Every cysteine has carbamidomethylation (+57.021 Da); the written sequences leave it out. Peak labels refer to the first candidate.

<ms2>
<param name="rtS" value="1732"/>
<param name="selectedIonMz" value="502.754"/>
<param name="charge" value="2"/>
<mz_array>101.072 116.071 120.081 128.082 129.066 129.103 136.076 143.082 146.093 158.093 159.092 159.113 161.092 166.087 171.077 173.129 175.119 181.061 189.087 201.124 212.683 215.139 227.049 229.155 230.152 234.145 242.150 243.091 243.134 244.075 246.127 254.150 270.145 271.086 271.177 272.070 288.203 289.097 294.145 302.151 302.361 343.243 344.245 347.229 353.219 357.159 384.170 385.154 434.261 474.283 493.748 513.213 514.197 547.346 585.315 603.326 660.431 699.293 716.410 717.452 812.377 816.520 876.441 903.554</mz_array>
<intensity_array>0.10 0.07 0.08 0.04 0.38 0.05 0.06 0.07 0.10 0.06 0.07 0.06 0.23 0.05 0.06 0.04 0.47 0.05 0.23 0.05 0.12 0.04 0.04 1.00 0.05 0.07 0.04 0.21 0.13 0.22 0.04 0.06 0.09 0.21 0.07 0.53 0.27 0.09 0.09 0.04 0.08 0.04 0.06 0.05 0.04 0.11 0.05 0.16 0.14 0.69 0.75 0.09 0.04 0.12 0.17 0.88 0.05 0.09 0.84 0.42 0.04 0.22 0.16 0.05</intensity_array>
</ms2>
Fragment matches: 101.072 a1, 158.093 y1-NH3, 159.092 imm W, 175.119 y1, 215.139 int. IE-CO, 243.134 int. IE, 271.086 b2-H2O, 271.177 y2-NH3, 272.070 b2-NH3, 288.203 y2, 289.097 b2, 384.170 b3-H2O, 385.154 b3-NH3, 474.283 y3, 493.748 precursor-H2O 2+, 513.213 b4-H2O, 514.197 b4-NH3, 585.315 y4-H2O, 603.326 y4, 699.293 b5-H2O, 716.410 y5, 812.377 b6-H2O, 876.441 y6
Putative peptide: QCIEWLR
Reliability: 99%
Theoretical neutral mass: 1003.4909 Da
Bond coverage: 6 of 6
Source protein: NADH-quinone oxidoreductase subunit D (nuoD, Q5ZRU1)
Protein positions: 298-304
Residues the ladder does not order: none

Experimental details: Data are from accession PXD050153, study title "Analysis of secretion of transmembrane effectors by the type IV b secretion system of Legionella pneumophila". Sample organism: Legionella pneumophila. Sucrose gradient membrane fractionation into 12 fractions, optional 8 M urea extraction, SDS-PAGE, in-gel trypsin/chymotrypsin digestion; Easy-nLC 1200 reversed phase 57 or 87 min gradient, Q Exactive HF data-dependent HCD. Enzyme: trypsin. Fragmentation type: HCD.